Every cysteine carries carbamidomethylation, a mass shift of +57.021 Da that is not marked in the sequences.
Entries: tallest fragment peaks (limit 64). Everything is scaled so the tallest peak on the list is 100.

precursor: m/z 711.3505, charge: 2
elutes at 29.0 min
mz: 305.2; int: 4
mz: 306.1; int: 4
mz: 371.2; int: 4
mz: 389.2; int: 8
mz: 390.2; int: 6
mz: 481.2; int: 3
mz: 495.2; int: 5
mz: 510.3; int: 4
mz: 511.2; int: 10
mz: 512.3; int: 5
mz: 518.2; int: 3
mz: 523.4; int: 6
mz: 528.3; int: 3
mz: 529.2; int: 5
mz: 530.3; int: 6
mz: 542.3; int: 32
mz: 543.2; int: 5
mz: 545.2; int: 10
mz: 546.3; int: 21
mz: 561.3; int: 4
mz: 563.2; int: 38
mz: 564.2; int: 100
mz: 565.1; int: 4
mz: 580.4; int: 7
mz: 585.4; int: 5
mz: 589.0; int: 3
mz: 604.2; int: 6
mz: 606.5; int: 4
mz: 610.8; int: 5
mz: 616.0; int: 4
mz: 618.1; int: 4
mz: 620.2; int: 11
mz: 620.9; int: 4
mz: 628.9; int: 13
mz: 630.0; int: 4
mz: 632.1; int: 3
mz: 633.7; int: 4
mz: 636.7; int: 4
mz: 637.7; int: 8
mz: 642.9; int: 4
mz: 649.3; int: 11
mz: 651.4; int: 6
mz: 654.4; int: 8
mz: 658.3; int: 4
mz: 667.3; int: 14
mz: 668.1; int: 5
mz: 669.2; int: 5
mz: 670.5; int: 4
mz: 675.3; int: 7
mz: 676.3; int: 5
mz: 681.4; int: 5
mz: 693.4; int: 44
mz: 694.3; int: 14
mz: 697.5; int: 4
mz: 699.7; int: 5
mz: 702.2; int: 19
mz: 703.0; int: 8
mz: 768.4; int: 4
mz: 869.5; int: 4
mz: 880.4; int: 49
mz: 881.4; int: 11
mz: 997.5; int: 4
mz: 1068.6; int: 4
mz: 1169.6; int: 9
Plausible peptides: {"VDKAQPETQATSF": "99%"}
Modified residues: none | Chemical formula: C61H96N16O23 | Theoretical neutral mass: 1420.6834 Da | Precursor error: +2.1 ppm | Intensity explained: 26% | Cleavages seen: 7 of 12 | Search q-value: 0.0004 | Protein match: FRAS1-related extracellular matrix protein 2 (FREM2, Q5SZK8) | Cleavage: one end was not made by the enzyme | Order not shown by the fragments: V1-Q5, P6-E7
Fragment ions: 542.3: b5, 543.2: b5 iso1, 628.9: b12++, 654.4: y6, 702.2: prec-H2O++, 768.4: b7, 869.5: b8, 880.4: y8, 881.4: y8 iso1, 997.5: b9, 1068.6: b10, 1169.6: b11

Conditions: The analysed material came from Homo sapiens. Recorded for this sample: method: Orbitrap Fusion Lumos, chymotrypsin digest, CID. Peptides were generated by digestion with chymotrypsin. How were the ions fragmented? By CID. MS2 resolution: low (0.5 m/z tolerance).